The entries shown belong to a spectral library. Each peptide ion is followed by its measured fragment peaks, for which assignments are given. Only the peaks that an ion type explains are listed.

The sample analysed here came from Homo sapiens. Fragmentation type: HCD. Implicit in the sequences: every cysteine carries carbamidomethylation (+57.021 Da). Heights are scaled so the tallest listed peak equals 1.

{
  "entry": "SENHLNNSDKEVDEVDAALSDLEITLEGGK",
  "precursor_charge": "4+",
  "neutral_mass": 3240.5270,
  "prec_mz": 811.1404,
  "mz": [604.3291, 129.1017, 913.8925, 913.3923, 846.4536, 1161.5950, 806.3459, 261.1545, 984.9272, 717.4106, 390.1969, 503.2803, 948.9098, 201.1228, 147.1126, 243.1332, 959.5358, 741.8231, 1011.4124, 372.1865, 1074.5651, 316.1491, 984.4290, 581.2662, 684.3115, 187.1436, 856.3781, 215.1383, 344.1447, 468.1814, 445.1934, 130.0861, 244.1278, 855.8830, 187.0711, 204.1338, 215.1023, 245.0764, 634.7805, 157.1333, 695.3114, 258.1448, 904.8915, 896.3895, 828.4468, 809.3562, 797.8424, 298.1397, 173.1281, 609.2673, 251.1499, 185.1280, 217.0814, 357.1770, 183.1127, 1274.6893, 842.3825, 326.1703, 1268.5553, 344.1810],
  "intensity": [1.000, 0.965, 0.940, 0.745, 0.742, 0.718, 0.693, 0.646, 0.641, 0.615, 0.594, 0.563, 0.491, 0.408, 0.354, 0.327, 0.326, 0.324, 0.308, 0.303, 0.303, 0.302, 0.301, 0.277, 0.255, 0.254, 0.243, 0.242, 0.230, 0.214, 0.207, 0.205, 0.204, 0.203, 0.198, 0.188, 0.186, 0.182, 0.178, 0.176, 0.174, 0.173, 0.172, 0.167, 0.164, 0.159, 0.149, 0.148, 0.136, 0.136, 0.130, 0.128, 0.126, 0.123, 0.122, 0.120, 0.115, 0.114, 0.112, 0.112],
  "assignment": ["y6", "y1-H2O", "b16²⁺ M+1", "b16²⁺", "y8", "y11", "b14²⁺", "y3", "b18²⁺ M+1", "y7", "y4", "y5", "b17²⁺", "int(LS)", "y1", "int(LE)", "y9", "b13²⁺", "b9", "y4-H2O", "y10", "int(LSD)", "b18²⁺", "b5", "b12²⁺", "int(IT-CO)", "b15²⁺ M+1", "int(IT)", "int(EVD)", "b4", "int(SDLE)", "y1-NH3", "y3-NH3", "b15²⁺", "int(DA)", "y2", "int(VD)", "int(DE)", "b11²⁺", "int(AL-CO)", "b6", "int(KE)", "b16-NH3²⁺", "b8", "y8-H2O", "b7", "b14-NH3²⁺", "int(LSD-H2O)", "int(LS-CO)", "b16³⁺", "int(HL)", "int(AL)", "b2", "int(VDAA)", "int(LS-H2O)", "y12", "b23³⁺", "int(EIT-H2O)", "b11", "int(EIT)"]
}
Chance of being right: 0.99

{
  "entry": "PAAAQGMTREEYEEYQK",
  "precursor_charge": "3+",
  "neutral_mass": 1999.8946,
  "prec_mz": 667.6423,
  "mz": [916.9130, 169.0977, 952.4310, 141.1027, 240.1351, 782.3444, 881.3935, 781.8459, 136.0762, 845.8743, 129.1028, 438.2361, 258.1452, 147.1134, 311.1727, 130.0869, 257.1615, 275.1722, 567.2786, 837.3643, 943.9238, 717.8242, 292.1308, 908.4026, 283.1776, 571.7696, 662.3049, 859.3840, 653.3032, 872.8861, 773.8325, 275.1042, 864.3792, 696.3196, 143.0817, 293.1139, 863.8729, 661.9679, 422.1563, 549.2677, 687.8147, 907.9079, 753.3367, 836.8671, 773.3336, 1142.5312, 200.1032, 115.0869, 259.0934, 1117.4761],
  "intensity": [1.000, 0.735, 0.731, 0.704, 0.597, 0.446, 0.431, 0.314, 0.309, 0.291, 0.200, 0.189, 0.187, 0.184, 0.180, 0.136, 0.128, 0.124, 0.124, 0.111, 0.094, 0.089, 0.087, 0.086, 0.084, 0.078, 0.063, 0.061, 0.051, 0.048, 0.047, 0.046, 0.046, 0.041, 0.040, 0.039, 0.038, 0.038, 0.037, 0.036, 0.035, 0.035, 0.035, 0.035, 0.034, 0.033, 0.030, 0.028, 0.027, 0.025],
  "assignment": ["y15²⁺", "b2", "y16²⁺", "a2", "b3", "b14²⁺", "y14²⁺", "y12²⁺", "immonium Y", "y13²⁺", "y1-H2O", "y3", "y2-NH3", "y1", "b4", "y1-NH3", "y2-H2O", "y2", "y4", "y13-NH3²⁺", "y16-NH3²⁺", "b13²⁺", "int(YQ)", "y15-NH3²⁺", "a4", "b11²⁺", "precursor-NH3³⁺ M+1", "y6", "b12²⁺", "y14-NH3²⁺", "b14-NH3²⁺", "int(EY-H2O)", "b15²⁺ M+1", "y5", "int(AA)", "int(EY)", "b15²⁺", "precursor-NH3³⁺", "int(EEY)", "y4-H2O", "y10²⁺", "y15-H2O²⁺", "y11²⁺", "y13-H2O²⁺", "b14-H2O²⁺", "b11", "int(AQ)", "int(AA-CO)", "int(EE)", "y8"]
}
Chance of being right: 0.99

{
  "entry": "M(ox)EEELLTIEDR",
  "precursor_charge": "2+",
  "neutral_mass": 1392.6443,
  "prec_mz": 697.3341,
  "mz": [633.3268, 746.4116, 988.5415, 1117.5865, 859.4982, 277.0880, 406.1325, 535.1768, 532.2794, 249.0929, 419.1923, 175.1208, 665.3380, 259.0752, 290.1492, 648.2594, 1246.6327, 342.1319, 1099.5806, 970.5357, 1228.6171, 213.0896, 620.2689, 584.2635, 388.1241, 517.1650, 471.1765, 761.3474, 630.2522, 844.3843, 688.3289, 372.1803, 728.3956, 615.3143, 733.3486, 344.1844, 354.1710, 243.1365, 402.1628, 273.1234],
  "intensity": [1.000, 0.894, 0.608, 0.576, 0.563, 0.431, 0.366, 0.305, 0.274, 0.260, 0.243, 0.239, 0.219, 0.199, 0.191, 0.131, 0.130, 0.118, 0.089, 0.076, 0.075, 0.071, 0.068, 0.063, 0.062, 0.058, 0.057, 0.051, 0.048, 0.046, 0.045, 0.026, 0.020, 0.019, 0.017, 0.014, 0.014, 0.013, 0.012, 0.012],
  "assignment": ["y5", "y6", "y8", "y9", "y7", "b2", "b3", "b4", "y4", "a2", "y3", "y1", "precursor-CH4SO²⁺", "b2-H2O", "y2", "b5", "y10", "b3-CH4SO", "y9-H2O", "y8-H2O", "y10-H2O", "b2-CH4SO", "a5", "b5-CH4SO", "b3-H2O", "b4-H2O", "b4-CH4SO", "b6", "b5-H2O", "b7-H2O", "precursor-H2O²⁺", "int(EEL)", "y6-H2O", "y5-H2O", "a6", "int(TIE)", "int(EEL-H2O)", "int(EL)", "y3-NH3", "y2-NH3"]
}
Chance of being right: 0.99

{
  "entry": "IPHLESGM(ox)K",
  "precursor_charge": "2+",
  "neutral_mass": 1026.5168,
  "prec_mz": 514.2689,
  "mz": [409.1993, 457.7256, 377.1999, 425.7261, 680.3317, 817.3904, 235.1201, 590.3288, 616.3328, 567.2474, 753.3917, 482.2691, 110.0722, 129.1030, 251.1513, 211.1450, 183.1503, 348.2048, 503.2482, 914.4465, 147.1134, 438.2023, 223.1565, 505.2629, 850.4443, 448.7193, 374.2053, 130.0869, 207.1251, 330.1942, 400.1930, 549.2379, 477.2481, 461.2915, 881.4190, 294.1508, 351.1711, 716.3781, 230.1514, 799.3862, 734.3901, 621.3013, 433.2916],
  "intensity": [1.000, 0.808, 0.577, 0.348, 0.283, 0.233, 0.228, 0.200, 0.186, 0.156, 0.155, 0.151, 0.149, 0.132, 0.131, 0.096, 0.095, 0.088, 0.085, 0.083, 0.073, 0.070, 0.065, 0.059, 0.052, 0.049, 0.048, 0.043, 0.037, 0.031, 0.030, 0.028, 0.024, 0.023, 0.020, 0.018, 0.016, 0.015, 0.015, 0.015, 0.013, 0.013, 0.012],
  "assignment": ["y7²⁺", "y8²⁺", "y7-CH4SO²⁺", "y8-CH4SO²⁺", "y6", "y7", "int(PH)", "b5", "y6-CH4SO", "y5", "y7-CH4SO", "precursor-CH4SO²⁺", "immonium H", "y1-H2O", "int(HL)", "b2", "a2", "b3", "y5-CH4SO", "y8", "y1", "y4", "int(HL-CO)", "precursor-H2O²⁺", "y8-CH4SO", "y8-H2O²⁺", "y4-CH4SO", "y1-NH3", "int(PH-CO)", "b3-H2O", "y7-H2O²⁺", "y5-H2O", "int(PHLE)", "b4", "b8", "y2", "y3", "b7-H2O", "y2-CH4SO", "y7-H2O", "b7", "int(PHLESG)", "a4"]
}
Chance of being right: 0.99